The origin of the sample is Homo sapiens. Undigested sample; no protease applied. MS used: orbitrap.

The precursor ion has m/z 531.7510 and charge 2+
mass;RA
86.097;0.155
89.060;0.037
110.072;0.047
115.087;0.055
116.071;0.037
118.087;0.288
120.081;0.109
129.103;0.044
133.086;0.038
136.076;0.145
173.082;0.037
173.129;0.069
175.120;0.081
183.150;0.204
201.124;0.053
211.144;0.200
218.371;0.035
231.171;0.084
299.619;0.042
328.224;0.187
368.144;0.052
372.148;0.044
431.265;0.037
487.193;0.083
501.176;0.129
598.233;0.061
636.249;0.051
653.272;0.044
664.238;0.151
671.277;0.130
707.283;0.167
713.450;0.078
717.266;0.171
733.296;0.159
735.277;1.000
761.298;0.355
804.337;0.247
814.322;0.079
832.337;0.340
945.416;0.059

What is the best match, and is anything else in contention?
TM(+15.99)HDYAPLV
Confidence: secure, 99%
Runners-up: none in contention

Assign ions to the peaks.
118.09	y1
231.17	y2
328.22	y3
501.18	b4
664.24	b5
735.28	b6
368.14	b6^2
832.34	b7
945.42	b8
671.28	b6-CH4SO
717.27	b6-H2O
814.32	b7-H2O
636.25	a5
707.28	a6
804.34	a7
183.15	internal-PL-CO
211.14	internal-PL
487.19	internal-HDYA
86.10	immonium L/I
110.07	immonium H
136.08	immonium Y

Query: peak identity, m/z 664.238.
The ion observed at m/z 664.238 is b5. It represents the first 5 residues (TMHDY), charge 1+.

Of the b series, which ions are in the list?
b4, b5, b6, b7 and b8.

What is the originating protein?
Inositol 1,4,5-trisphosphate-gated calcium channel ITPR3 (ITPR3, Q14573), residues 1063 to 1071.